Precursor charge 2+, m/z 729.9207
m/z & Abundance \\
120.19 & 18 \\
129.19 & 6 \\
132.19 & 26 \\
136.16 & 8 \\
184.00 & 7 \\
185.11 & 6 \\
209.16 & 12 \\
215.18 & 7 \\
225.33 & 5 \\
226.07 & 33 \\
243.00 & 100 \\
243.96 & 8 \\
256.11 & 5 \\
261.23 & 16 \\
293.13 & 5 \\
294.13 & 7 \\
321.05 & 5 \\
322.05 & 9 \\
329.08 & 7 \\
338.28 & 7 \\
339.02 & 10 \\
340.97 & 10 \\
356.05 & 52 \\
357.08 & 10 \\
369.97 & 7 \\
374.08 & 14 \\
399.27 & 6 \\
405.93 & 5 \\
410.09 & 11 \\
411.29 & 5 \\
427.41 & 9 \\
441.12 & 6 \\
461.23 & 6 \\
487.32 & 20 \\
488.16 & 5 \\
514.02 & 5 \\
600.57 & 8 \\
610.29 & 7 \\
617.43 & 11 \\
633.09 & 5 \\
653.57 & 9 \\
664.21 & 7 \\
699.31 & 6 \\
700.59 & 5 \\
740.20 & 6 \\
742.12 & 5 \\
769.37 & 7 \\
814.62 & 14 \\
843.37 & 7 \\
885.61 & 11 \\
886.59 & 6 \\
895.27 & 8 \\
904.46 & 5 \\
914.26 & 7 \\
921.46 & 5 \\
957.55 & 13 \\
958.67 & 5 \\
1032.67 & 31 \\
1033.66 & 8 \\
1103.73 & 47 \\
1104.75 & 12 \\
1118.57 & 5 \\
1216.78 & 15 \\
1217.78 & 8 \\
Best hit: NQIAFADVILLNK [high, 99%]
PTMs: none | Formula: C67H111N17O19 | Theoretical neutral mass: 1457.8242 Da | Matched intensity: 64% | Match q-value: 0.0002 | Stretches of unproven order: N1-Q2, D7-V8, N12-K13
Marked peaks:
120.19	immonium F
129.19	y(1)-H2O
215.18	a(2)
225.33	b(2)-H2O
226.07	b(2)-NH3
243.00	b(2)
261.23	y(2)
338.28	b(3)-H2O
356.05	b(3)
357.08	b(3) M+1
374.08	y(3)
399.27	a(4)
410.09	b(4)-NH3
427.41	b(4)
487.32	y(4)
488.16	y(4) M+1
600.57	y(5)
617.43	a(6)
814.62	y(7)
885.61	y(8)
886.59	y(8) M+1
1032.67	y(9)
1033.66	y(9) M+1
1103.73	y(10)
1104.75	y(10) M+1
1216.78	y(11)
1217.78	y(11) M+1

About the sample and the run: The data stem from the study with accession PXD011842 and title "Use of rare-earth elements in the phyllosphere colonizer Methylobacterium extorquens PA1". Origin (species): Methylorubrum extorquens PA1. Recorded for this sample: strain: PA1; material: bacterial cells. The sample was digested using trypsin. Fragmentation was carried out by HCD, with Orbitrap Fusion as the instrument. Low-resolution MS/MS; allow 0.5 m/z on fragment masses.